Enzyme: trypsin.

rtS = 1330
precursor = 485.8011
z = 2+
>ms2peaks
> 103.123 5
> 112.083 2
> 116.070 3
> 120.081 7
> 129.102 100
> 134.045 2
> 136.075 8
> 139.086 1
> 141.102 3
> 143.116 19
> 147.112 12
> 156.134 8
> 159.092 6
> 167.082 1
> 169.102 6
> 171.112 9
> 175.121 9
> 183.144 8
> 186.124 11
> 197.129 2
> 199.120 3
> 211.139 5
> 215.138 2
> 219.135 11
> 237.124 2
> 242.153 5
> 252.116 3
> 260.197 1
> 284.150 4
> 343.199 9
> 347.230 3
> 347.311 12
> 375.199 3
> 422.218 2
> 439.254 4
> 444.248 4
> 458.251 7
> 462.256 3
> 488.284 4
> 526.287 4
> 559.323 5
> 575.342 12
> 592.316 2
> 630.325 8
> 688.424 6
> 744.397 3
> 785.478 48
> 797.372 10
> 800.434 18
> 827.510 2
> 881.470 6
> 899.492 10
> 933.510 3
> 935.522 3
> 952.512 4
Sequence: GKPILDSIK
Estimated probability: 99%
Other contenders: none found
Mods: none | Formula: C44H79N11O13 | Precursor error: +1.8 ppm | Bonds covered: 7 of 8 | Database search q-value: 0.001 | Precursor neutral mass: 969.588 Da | Specificity: one end was not made by the enzyme | Order not shown by the fragments: G1-K2
Fragment ions:
  147.112 y1
  260.197 y2
  347.230 y3
  462.256 y4
  575.342 y5
  688.424 y6
  785.478 y7
  186.124 b2
  129.102 y1-H2O
  444.248 y4-H2O
  439.254 internal PILD
  526.287 internal PILDS